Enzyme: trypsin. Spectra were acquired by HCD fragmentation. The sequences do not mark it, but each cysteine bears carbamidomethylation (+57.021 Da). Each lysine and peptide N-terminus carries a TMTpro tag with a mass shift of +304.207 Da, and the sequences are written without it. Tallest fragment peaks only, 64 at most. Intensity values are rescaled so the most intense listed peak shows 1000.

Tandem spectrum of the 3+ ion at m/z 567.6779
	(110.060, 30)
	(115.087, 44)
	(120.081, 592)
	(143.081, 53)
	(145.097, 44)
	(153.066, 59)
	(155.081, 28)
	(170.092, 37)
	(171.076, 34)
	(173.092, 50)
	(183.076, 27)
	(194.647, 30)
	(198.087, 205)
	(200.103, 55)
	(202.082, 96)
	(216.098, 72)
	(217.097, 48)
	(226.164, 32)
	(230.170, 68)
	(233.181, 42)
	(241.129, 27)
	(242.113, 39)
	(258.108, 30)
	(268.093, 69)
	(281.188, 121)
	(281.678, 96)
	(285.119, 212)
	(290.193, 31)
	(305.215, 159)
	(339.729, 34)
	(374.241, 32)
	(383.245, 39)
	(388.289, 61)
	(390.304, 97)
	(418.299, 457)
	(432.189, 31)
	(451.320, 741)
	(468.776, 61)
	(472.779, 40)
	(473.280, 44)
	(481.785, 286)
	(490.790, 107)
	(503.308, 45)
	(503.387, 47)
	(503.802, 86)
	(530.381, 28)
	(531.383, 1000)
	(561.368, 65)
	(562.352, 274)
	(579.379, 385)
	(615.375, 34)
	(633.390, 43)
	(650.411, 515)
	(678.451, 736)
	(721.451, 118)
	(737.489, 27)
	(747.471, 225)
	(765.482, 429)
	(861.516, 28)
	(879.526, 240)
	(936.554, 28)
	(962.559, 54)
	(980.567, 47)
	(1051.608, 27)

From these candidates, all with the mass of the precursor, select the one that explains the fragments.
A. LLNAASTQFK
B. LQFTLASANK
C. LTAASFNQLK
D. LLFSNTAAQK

D, that is, LLFSNTAAQK.

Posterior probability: 99%
Identified fragments:
531.383  b2
451.320  y1
678.451  b3
120.081  imm F
650.411  y3
418.299  b1
765.482  b4
579.379  y2
562.352  y2-NH3
879.526  b5
747.471  b4-H2O
198.087  int(NT-H2O)
305.215  intact tag
721.451  y4
390.304  a1
202.082  int(SN)
281.678  y2-NH3++
216.098  int(NT)
561.368  y2-H2O
468.776  y6++
200.103  int(AQ)
962.559  b6-H2O
143.081  int(AA)
173.092  int(TA)
503.387  a2
980.567  b6
145.097  int(TA-CO)
115.087  int(AA-CO)
633.390  y3-NH3
226.164  y1++
290.193  y2++
155.081  int(TA-H2O)
861.516  b5-H2O
1051.608  b7
737.489  a4